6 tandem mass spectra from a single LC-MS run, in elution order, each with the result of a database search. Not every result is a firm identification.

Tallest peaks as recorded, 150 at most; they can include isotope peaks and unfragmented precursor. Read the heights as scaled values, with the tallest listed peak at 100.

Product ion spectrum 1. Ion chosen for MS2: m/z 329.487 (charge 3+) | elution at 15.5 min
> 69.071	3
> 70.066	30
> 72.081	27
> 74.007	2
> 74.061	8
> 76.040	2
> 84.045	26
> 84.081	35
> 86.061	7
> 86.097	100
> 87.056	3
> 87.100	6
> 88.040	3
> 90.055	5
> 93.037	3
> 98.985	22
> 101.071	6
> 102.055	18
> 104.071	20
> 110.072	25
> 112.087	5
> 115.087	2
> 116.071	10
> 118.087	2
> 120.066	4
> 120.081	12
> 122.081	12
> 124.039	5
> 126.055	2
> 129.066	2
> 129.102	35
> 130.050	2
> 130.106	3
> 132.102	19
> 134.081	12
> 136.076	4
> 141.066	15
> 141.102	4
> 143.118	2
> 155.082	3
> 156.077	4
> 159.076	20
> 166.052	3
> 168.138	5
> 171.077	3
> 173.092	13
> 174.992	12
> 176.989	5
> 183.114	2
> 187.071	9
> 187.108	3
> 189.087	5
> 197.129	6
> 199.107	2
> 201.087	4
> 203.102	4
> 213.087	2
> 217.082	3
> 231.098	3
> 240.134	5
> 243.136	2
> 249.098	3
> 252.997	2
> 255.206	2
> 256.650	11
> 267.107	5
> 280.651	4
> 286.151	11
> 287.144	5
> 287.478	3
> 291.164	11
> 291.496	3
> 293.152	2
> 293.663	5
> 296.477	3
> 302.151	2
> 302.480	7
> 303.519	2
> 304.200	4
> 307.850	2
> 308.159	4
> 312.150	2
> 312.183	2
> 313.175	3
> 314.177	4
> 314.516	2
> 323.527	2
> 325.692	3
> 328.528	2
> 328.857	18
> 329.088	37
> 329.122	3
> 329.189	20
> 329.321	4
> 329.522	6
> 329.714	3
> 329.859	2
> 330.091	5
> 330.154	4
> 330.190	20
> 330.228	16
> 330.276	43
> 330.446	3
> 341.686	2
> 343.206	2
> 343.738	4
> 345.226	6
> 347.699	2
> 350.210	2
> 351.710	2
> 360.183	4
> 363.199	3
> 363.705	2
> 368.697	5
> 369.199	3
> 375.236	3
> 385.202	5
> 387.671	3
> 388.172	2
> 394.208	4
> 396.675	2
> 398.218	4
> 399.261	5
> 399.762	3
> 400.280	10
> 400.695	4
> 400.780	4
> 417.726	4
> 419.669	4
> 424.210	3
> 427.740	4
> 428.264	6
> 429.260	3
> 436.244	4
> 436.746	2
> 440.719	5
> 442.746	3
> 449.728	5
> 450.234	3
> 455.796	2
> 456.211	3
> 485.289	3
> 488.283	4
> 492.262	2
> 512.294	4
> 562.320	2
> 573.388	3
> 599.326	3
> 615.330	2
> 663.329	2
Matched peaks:
132.102 → y1
345.226 → y3
492.262 → y4
663.329 → y6
400.695 → y7++
187.071 → b2
428.264 → y4-CH4SO
599.326 → y6-CH4SO
368.697 → y7-CH4SO++
456.211 → y8-H2O++
419.669 → b8-NH3++
159.076 → a2
84.045 → imm. E-H2O
86.097 → imm. L/I
87.056 → imm. N
102.055 → imm. E
110.072 → imm. H
112.087 → imm. R-NH3
87.100 → imm. L/I 13C
369.199 → y7-CH4SO++ 13C
Shortlist: {"GEHNGM(ox)RGL": 0.50}

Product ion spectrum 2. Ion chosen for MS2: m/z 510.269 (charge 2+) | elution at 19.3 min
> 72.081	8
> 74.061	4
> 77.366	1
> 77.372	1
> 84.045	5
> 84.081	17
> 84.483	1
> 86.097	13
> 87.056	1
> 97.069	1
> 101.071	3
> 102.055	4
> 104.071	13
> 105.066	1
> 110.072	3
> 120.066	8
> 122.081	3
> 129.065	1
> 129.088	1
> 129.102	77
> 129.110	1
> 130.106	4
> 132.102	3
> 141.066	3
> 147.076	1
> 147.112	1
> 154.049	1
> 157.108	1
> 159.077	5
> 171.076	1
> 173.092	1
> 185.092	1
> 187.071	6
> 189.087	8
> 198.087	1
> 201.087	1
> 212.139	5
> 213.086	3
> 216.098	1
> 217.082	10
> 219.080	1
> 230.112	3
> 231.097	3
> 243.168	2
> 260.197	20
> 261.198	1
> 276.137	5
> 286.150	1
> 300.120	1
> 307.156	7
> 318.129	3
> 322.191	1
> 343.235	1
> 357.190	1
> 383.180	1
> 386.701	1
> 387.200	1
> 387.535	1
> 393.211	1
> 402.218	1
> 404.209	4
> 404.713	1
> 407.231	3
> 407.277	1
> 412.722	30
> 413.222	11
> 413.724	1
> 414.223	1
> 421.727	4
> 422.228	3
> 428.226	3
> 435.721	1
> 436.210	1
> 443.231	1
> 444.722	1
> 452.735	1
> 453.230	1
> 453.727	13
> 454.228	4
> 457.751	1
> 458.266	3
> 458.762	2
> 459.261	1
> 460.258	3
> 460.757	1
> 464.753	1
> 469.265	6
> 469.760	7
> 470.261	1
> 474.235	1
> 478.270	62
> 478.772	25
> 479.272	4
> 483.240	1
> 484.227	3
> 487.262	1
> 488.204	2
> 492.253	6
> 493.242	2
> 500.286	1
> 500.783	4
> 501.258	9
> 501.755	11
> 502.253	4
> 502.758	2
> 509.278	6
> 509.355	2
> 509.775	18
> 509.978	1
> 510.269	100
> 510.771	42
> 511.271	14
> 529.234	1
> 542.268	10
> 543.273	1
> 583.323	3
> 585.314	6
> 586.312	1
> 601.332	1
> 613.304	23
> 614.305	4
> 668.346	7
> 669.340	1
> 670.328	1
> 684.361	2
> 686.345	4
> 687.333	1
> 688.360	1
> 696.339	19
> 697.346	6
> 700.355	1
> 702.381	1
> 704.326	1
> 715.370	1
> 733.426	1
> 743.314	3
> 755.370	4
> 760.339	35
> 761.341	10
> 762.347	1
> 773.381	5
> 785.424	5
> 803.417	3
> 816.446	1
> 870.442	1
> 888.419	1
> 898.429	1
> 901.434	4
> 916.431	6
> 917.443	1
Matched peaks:
132.102 → y1
260.197 → y2
407.231 → y3
478.270 → y4
286.150 → b2
357.190 → b3
428.226 → b4
542.268 → b5
613.304 → b6
307.156 → b6++
760.339 → b7
444.722 → b8++
243.168 → y2-NH3
343.235 → y3-CH4SO
460.258 → y4-H2O
696.339 → b7-CH4SO
743.314 → b7-NH3
435.721 → b8-H2O++
436.210 → b8-NH3++
585.314 → a6
501.258 → parent-H2O++
501.755 → parent-NH3++
510.269 → parent++
84.045 → imm. E-H2O
84.081 → imm. K-NH3
86.097 → imm. L/I
87.056 → imm. N
102.055 → imm. E
261.198 → y2 13C
479.272 → y4 13C
502.253 → parent-NH3++ 13C
502.758 → parent-NH3++ 13C2
510.771 → parent++ 13C
511.271 → parent++ 13C2
543.273 → b5 13C
614.305 → b6 13C
697.346 → b7-CH4SO 13C
761.341 → b7 13C
762.347 → b7 13C2
Shortlist: {"REAANAM(ox)KL": 0.99}
Modifications: oxidation on M7; Cleavages seen: 7 of 8; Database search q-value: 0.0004

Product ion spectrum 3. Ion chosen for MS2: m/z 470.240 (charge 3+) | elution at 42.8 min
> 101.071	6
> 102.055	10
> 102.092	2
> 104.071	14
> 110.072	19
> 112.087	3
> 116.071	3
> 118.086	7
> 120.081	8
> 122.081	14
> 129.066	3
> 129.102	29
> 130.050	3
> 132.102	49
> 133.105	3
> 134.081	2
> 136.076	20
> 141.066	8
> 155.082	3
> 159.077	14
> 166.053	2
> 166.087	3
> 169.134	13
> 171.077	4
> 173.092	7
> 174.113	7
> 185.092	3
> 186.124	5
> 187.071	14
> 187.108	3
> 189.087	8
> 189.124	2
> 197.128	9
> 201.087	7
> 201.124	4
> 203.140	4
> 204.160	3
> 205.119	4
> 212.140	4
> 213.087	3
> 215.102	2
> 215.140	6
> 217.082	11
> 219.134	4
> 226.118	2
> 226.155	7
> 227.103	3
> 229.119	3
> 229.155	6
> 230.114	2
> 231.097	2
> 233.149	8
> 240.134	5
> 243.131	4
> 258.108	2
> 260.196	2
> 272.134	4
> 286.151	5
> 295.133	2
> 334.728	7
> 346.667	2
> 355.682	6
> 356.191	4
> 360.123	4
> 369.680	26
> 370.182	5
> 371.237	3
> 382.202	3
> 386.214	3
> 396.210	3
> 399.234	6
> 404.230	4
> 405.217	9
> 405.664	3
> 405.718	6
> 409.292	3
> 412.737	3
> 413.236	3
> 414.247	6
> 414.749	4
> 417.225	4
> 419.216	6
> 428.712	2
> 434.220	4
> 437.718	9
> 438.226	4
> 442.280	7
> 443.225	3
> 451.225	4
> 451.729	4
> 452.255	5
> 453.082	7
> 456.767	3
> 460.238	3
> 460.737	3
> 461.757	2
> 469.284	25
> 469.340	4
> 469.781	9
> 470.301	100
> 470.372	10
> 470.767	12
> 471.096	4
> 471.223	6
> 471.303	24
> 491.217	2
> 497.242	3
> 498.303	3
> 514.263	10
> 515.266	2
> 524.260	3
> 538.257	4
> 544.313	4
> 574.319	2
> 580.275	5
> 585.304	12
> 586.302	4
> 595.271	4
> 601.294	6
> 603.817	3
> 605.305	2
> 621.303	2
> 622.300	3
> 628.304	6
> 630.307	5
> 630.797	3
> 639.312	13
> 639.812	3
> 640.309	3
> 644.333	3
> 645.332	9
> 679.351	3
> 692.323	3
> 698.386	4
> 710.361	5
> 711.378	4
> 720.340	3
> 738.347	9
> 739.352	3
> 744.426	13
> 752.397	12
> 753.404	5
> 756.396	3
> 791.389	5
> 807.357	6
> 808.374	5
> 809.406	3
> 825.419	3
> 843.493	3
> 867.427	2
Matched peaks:
132.102 → y1
233.149 → y2
286.151 → b2
399.234 → b3
514.263 → b4
628.304 → b5
756.396 → b6
460.238 → b7++
524.260 → b8++
639.312 → b10++
215.140 → y2-H2O
451.225 → b7-H2O++
580.275 → b9-NH3++
630.307 → b10-H2O++
630.797 → b10-NH3++
371.237 → a3
101.071 → imm. Q
102.055 → imm. E
112.087 → imm. R-NH3
136.076 → imm. Y
133.105 → y1 13C
451.729 → b7-H2O++ 13C
460.737 → b7++ 13C
515.266 → b4 13C
639.812 → b10++ 13C
640.309 → b10++ 13C2
Shortlist: {"RELDNKYQETL": 0.99}
Modifications: none; Cleavages seen: 9 of 10; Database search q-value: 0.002

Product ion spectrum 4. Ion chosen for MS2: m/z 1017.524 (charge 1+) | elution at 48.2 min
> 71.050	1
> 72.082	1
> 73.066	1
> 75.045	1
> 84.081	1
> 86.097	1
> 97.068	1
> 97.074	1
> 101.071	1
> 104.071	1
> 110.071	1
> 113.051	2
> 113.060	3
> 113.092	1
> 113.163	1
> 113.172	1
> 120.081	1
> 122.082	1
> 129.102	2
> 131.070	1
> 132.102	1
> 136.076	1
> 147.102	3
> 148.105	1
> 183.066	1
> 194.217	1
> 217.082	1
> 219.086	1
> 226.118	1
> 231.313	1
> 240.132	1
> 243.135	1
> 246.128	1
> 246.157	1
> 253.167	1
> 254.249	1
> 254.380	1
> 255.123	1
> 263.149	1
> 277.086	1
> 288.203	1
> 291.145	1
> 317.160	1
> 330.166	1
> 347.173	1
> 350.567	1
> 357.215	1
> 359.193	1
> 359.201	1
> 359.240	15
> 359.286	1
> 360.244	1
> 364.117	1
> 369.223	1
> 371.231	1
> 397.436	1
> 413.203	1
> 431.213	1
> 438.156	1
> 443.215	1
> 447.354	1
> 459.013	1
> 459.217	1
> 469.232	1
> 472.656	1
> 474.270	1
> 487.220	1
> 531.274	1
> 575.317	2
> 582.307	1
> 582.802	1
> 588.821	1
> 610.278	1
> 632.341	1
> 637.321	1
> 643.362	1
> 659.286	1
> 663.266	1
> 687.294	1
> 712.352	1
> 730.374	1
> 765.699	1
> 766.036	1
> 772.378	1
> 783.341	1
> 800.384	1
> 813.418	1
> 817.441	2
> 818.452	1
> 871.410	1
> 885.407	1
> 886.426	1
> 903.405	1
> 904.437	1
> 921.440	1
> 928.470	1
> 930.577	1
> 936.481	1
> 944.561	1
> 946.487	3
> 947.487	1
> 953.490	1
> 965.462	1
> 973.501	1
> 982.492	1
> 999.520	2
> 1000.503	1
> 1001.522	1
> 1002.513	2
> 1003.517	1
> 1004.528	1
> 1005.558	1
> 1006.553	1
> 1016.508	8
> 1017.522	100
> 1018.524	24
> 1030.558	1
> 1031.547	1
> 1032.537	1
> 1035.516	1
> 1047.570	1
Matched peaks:
246.157 → y2
359.240 → y3
474.270 → y4
575.317 → y5
817.441 → y7
946.487 → y8
443.215 → b4
659.286 → b6
772.378 → b7
928.470 → b8
999.520 → parent-H2O
1000.503 → parent-NH3
1017.522 → parent
217.082 → TD internal
243.135 → EL internal
330.166 → TDI internal
86.097 → imm. L/I
360.244 → y3 13C
818.452 → y7 13C
947.487 → y8 13C
1018.524 → parent 13C
Shortlist: {"AELETDIRA": 0.99}
Modifications: none; Cleavages seen: 7 of 8; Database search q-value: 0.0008

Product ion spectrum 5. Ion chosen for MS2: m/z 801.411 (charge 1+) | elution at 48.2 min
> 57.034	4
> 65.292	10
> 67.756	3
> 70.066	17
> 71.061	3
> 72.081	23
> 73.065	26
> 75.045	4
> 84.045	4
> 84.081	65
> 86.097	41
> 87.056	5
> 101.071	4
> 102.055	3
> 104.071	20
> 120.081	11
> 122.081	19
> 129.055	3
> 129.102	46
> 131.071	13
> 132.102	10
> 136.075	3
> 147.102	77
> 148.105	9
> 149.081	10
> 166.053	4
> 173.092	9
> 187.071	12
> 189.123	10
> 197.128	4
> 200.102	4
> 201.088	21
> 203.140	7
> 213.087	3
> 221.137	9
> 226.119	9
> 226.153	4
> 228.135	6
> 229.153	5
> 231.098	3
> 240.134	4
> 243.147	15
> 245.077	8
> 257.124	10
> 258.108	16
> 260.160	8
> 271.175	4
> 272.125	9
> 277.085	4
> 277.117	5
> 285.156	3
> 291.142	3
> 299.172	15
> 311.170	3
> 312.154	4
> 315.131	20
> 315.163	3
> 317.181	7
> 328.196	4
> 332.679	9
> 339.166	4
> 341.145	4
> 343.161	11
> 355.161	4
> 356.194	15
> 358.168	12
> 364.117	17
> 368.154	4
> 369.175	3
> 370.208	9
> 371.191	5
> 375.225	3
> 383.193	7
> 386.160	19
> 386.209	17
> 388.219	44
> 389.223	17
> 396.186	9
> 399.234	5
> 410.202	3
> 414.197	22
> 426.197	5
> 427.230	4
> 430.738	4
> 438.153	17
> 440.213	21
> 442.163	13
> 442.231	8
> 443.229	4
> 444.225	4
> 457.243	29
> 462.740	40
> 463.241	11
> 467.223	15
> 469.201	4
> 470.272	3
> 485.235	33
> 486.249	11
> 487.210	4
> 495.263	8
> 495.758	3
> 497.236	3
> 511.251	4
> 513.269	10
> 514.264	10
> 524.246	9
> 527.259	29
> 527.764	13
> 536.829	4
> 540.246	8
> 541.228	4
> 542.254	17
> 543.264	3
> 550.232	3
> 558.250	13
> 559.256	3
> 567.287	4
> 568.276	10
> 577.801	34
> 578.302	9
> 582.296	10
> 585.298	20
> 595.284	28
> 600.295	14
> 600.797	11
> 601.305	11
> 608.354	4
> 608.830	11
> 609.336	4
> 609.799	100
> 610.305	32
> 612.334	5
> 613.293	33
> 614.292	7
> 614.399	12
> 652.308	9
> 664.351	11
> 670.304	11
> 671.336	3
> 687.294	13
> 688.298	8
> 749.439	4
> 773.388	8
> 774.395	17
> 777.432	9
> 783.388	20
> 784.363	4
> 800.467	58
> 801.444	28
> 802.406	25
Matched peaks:
132.102 → y1
189.123 → y2
260.160 → y3
317.181 → y4
388.219 → y5
187.071 → b2
258.108 → b3
315.131 → b4
414.197 → b5
485.235 → b6
542.254 → b7
613.293 → b8
299.172 → y4-H2O
396.186 → b5-H2O
467.223 → b6-H2O
524.246 → b7-H2O
595.284 → b8-H2O
652.308 → b9-H2O
457.243 → a6
514.264 → a7
585.298 → a8
200.102 → AGA internal
228.135 → AGV internal
257.124 → AGAG internal
285.156 → GVAG internal
72.081 → imm. V
84.045 → imm. E-H2O
86.097 → imm. L/I
102.055 → imm. E
389.223 → y5 13C
614.292 → b8 13C
Shortlist: {"GEAGVAGAGL": 0.99}
Modifications: none; Cleavages seen: 8 of 9; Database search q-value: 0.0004

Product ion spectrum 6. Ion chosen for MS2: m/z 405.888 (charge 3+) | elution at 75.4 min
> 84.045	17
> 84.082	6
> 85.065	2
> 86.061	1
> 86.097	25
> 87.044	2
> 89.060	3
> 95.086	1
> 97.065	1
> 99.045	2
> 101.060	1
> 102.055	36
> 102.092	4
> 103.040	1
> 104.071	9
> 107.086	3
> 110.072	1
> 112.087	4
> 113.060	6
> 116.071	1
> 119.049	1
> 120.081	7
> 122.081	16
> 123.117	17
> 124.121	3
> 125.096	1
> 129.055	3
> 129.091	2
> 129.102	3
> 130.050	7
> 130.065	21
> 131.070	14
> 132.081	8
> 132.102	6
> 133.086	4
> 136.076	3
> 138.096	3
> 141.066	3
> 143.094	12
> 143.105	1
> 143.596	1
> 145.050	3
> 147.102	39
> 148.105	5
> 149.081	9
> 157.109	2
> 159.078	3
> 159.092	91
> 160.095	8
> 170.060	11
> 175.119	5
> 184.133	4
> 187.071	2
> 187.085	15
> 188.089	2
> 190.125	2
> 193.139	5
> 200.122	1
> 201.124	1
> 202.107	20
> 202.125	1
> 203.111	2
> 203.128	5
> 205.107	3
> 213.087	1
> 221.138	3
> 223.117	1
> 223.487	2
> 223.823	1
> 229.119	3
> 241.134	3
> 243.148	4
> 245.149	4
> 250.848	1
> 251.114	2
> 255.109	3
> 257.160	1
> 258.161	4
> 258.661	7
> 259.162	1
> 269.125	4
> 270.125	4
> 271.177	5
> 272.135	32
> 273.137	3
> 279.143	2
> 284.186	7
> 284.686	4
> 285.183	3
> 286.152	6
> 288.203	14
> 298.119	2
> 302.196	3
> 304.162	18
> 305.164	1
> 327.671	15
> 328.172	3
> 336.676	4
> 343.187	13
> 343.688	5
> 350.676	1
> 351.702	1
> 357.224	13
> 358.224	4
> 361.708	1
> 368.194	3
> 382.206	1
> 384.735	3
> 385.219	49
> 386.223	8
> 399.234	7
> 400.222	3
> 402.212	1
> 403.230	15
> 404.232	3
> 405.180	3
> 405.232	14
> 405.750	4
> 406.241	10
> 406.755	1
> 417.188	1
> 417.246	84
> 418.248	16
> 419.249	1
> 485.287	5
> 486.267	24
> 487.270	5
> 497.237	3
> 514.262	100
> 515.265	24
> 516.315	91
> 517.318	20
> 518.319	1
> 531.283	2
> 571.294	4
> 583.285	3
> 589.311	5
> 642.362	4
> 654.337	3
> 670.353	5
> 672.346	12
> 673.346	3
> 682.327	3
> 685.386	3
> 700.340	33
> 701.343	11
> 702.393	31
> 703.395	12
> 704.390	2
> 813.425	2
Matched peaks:
132.102 → y1
288.203 → y2
417.246 → y3
516.315 → y4
258.661 → y4++
702.393 → y5
351.702 → y5++
272.135 → b2
385.219 → b3
514.262 → b4
700.340 → b5
350.676 → b5++
271.177 → y2-NH3
399.234 → y3-H2O
400.222 → y3-NH3
200.122 → y3-H2O++
343.187 → y5-NH3++
813.425 → y6-H2O
255.109 → b2-NH3
368.194 → b3-NH3
497.237 → b4-NH3
682.327 → b5-H2O
357.224 → a3
486.267 → a4
672.346 → a5
201.124 → DL-CO internal
229.119 → DL internal
286.152 → ER internal
84.045 → imm. E-H2O
86.097 → imm. L/I
102.055 → imm. E
112.087 → imm. R-NH3
159.092 → imm. W
160.095 → imm. W 13C
259.162 → y4++ 13C
273.137 → b2 13C
343.688 → y5-NH3++ 13C
358.224 → a3 13C
386.223 → b3 13C
418.248 → y3 13C
419.249 → y3 13C2
487.270 → a4 13C
515.265 → b4 13C
517.318 → y4 13C
518.319 → y4 13C2
673.346 → a5 13C
701.343 → b5 13C
703.395 → y5 13C
Shortlist: {"RDLEWVERL": 0.99}
Modifications: none; Cleavages seen: 7 of 8; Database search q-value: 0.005

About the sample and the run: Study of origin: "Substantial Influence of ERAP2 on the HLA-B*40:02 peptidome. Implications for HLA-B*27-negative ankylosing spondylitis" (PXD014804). The material is from Homo sapiens. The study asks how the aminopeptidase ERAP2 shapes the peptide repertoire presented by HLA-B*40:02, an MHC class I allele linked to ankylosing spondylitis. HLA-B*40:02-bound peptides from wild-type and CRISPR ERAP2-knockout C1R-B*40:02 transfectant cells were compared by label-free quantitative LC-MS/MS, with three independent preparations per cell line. HLA class I peptides immunopurified from 1x10^9 cells with W6/32 antibody, eluted with 1% TFA, 5 kDa filtered; Reprosil C18-Aqua capillary column, 180 min 7-40% acetonitrile gradient, Q Exactive Plus data-dependent MS/MS. Experimental condition: strain: HMy2.C1R transfected with HLA-B*40:02; material: B lymphoblastoid cells; extract: HLA class I-bound peptides (W6/32 immunoaffinity, acid elution). Undigested sample; no protease applied. The spectra were recorded with HCD fragmentation.